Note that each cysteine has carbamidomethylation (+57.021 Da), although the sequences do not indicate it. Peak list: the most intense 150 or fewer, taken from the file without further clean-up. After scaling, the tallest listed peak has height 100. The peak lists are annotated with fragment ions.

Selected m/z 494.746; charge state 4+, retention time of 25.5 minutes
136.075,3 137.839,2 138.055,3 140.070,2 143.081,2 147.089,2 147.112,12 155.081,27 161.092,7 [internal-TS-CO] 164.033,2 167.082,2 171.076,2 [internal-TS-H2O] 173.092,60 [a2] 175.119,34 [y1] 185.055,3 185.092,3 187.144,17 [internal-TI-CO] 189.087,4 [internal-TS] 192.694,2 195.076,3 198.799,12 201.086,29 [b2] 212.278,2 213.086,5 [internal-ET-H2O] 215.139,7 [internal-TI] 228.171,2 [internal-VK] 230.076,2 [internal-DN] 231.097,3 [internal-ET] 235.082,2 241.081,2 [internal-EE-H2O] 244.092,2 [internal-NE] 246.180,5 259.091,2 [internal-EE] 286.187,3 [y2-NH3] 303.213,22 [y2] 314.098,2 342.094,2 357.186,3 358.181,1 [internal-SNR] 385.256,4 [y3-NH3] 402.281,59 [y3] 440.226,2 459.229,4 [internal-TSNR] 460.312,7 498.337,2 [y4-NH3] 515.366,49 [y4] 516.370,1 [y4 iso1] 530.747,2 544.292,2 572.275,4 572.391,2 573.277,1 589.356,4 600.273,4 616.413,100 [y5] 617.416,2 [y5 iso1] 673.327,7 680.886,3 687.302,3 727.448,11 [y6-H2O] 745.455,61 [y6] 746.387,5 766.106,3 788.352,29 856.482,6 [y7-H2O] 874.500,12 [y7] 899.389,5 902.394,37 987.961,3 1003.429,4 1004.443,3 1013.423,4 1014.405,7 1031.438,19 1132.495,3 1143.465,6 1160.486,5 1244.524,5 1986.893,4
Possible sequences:
1) AETSNRVDDNEETIVKR (0.99)
Mods: none
Molecular formula: C79H134N26O33
Calculated monoisotopic mass: 1974.9607 Da
Matched intensity: 65%
Cleavages seen: 8 of 16
Precursor neutral mass: 1974.955 Da

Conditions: Source species: Schistosoma mansoni. The sample: material: esophageal fragment of adult worm; time: adult, 45 days after mouse infection. Peptides were generated by digestion with trypsin. The mass spectrometer was Q Exactive HF.